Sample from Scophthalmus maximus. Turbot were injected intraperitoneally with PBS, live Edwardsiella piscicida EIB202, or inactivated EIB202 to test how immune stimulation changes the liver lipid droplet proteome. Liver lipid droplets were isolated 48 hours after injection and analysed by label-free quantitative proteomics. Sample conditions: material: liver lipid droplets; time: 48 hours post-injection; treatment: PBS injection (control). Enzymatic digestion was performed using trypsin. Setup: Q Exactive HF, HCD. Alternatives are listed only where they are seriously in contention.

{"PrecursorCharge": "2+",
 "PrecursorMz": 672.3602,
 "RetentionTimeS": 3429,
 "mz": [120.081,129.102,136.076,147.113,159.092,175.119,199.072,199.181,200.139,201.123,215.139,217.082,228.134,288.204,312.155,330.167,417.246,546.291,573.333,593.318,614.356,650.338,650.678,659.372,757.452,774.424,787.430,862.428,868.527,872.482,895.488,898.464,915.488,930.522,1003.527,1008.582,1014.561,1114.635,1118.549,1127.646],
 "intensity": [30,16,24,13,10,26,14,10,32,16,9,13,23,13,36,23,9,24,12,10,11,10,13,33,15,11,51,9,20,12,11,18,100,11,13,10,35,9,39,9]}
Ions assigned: y1 175.12 | y2 288.20 | y3 417.25 | y4 546.29 | y5 659.37 | y6 787.43 | y7 915.49 | y8 1014.56 | y9 1127.65 | b2 217.08 | b3 330.17 | y7-NH3 898.46 | b2-H2O 199.07 | b3-H2O 312.16 | internal VQ-CO 200.14 | internal SL 201.12 | internal VQ 228.13
ID: ESLVQQIEELR
Est. probability: 0.99
Mods: none
Chemical formula: C57H98N16O21
Intensity explained: 59%
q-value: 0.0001
Precursor neutral mass: 1342.706 Da
Order taken from the database: E1-S2